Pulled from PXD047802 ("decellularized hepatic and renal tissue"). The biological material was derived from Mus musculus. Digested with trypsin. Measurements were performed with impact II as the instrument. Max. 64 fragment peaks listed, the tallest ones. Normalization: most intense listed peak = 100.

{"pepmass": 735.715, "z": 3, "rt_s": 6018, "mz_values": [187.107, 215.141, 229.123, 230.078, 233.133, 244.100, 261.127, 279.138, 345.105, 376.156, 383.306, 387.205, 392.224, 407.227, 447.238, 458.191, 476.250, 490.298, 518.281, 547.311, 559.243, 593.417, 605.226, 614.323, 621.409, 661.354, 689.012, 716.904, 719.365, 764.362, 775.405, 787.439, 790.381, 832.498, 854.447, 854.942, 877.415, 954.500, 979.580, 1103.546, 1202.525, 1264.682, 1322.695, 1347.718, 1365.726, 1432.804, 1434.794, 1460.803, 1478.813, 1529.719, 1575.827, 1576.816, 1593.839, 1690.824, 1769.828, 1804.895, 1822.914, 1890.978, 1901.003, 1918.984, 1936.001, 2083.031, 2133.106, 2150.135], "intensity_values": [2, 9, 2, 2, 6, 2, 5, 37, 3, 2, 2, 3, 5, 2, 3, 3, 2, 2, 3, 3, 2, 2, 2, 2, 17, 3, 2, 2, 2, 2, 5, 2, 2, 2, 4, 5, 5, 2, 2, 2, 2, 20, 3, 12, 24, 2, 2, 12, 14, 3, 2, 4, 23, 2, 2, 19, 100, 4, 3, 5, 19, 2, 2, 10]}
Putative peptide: RETNLLYDPLLSASSNQQR
Conf.: tentative
Marked peaks: 387.205 [b3], 614.323 [b5], 790.381 [y7], 877.415 [y8]